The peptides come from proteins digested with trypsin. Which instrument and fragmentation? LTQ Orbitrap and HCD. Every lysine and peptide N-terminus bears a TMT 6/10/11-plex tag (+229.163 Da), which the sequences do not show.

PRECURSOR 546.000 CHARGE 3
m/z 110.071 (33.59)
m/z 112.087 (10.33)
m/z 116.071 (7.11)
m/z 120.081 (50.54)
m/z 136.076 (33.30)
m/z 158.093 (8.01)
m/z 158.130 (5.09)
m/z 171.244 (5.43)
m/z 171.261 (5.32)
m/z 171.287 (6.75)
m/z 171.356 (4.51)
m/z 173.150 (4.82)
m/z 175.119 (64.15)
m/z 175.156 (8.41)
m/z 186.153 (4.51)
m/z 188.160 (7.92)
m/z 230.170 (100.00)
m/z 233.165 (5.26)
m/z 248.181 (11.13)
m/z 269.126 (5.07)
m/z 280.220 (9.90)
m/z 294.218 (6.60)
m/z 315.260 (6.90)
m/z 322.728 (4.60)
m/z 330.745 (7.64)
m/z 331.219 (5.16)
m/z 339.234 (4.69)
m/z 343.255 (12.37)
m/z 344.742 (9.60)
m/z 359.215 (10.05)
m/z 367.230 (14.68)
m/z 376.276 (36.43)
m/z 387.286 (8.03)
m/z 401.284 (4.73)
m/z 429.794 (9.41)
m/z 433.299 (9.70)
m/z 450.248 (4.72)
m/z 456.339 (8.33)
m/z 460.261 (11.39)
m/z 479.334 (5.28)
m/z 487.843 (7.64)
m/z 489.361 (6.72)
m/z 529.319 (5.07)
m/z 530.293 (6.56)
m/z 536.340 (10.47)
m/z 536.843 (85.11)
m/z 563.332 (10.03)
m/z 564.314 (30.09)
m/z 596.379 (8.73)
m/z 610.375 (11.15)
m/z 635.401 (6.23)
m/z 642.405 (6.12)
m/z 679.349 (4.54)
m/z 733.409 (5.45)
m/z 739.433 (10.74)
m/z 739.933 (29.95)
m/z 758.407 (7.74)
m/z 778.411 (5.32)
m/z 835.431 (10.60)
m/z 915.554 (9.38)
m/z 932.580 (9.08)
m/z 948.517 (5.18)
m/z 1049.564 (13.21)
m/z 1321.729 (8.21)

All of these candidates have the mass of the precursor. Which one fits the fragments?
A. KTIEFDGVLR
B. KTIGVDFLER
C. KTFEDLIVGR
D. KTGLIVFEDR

Choice B, KTIGVDFLER. Matching the b and y ions to the spectrum gives 7 for A, 13 for B, 5 for C and 7 for D.

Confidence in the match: 99%
Marked peaks: 112.087 -> imm(R-NH3) | 120.081 -> imm(F) | 158.093 -> y1-NH3 | 175.119 -> y1 | 230.170 -> whole tag | 294.218 -> b1^2 | 344.742 -> b2^2 | 401.284 -> b3^2 | 429.794 -> b4^2 | 479.334 -> b5^2 | 536.843 -> b6^2 | 564.314 -> y4 | 610.375 -> b7^2 | 778.411 -> y6 | 835.431 -> y7 | 948.517 -> y8 | 1049.564 -> y9